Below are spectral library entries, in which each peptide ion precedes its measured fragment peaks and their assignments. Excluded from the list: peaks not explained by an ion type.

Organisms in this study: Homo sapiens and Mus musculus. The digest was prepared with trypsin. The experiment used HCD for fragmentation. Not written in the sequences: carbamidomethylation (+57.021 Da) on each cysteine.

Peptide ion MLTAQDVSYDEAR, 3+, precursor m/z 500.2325
136.075   382 immonium Y / 145.097   58 int. TA-CO / 158.092   43 y_1-NH3 / 173.092   79 int. TA / 175.119   233 y_1 /
187.108   92 int. VS / 187.144   49 int. LT-CO / 200.103   49 int. AQ / 215.139   54 int. LT / 217.137   290 a_2 /
229.130   49 y_2-NH3 / 244.092   120 int. QD / 245.131   126 b_2 / 246.156   205 y_2 / 301.152   48 int. TAQ /
315.131   66 int. AQD / 328.168   43 b_3-H2O / 346.179   90 b_3 / 375.197   231 y_3 / 399.207   103 b_4-H2O /
416.176   145 int. TAQD / 417.216   63 b_4 / 490.223   314 y_4 / 545.275   56 b_5 / 653.288   376 y_5 /
660.301   204 b_6 / 740.321   999 y_6 / 839.388   65 y_7 / 954.411   79 y_8
Match probability: 0.99